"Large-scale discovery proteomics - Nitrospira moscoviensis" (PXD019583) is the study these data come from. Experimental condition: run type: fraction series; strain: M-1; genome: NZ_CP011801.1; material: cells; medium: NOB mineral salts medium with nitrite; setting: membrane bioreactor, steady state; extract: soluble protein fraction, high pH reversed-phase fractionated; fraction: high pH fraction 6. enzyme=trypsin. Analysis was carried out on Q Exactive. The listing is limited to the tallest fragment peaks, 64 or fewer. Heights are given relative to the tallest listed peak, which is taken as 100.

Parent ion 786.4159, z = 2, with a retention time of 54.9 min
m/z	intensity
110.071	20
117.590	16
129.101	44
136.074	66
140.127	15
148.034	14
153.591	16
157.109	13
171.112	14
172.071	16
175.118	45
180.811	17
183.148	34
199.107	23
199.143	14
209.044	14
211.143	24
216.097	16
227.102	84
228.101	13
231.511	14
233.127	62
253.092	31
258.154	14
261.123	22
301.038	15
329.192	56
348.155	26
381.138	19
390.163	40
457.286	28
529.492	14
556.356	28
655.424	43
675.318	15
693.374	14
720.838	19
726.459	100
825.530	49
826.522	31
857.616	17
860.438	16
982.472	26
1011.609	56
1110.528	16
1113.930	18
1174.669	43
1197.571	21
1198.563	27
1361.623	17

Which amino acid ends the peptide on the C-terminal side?
R, that is, arginine.

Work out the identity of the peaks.
726.459 y7; 136.074 Y immonium; 1011.609 y9; 329.192 y3; 825.530 y8; 175.118 y1; 1174.669 y10; 655.424 y6; 390.163 internal PEY; 457.286 y4; 556.356 y5; 381.138 b4-17; 172.071 b2; 157.109 y1-18

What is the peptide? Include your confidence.
GNPEYWVAVVKPGR
Probability correct: 99%

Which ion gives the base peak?
Peak m/z 726.459 -> y7: the last 7 residues (AVVKPGR), charge 1+.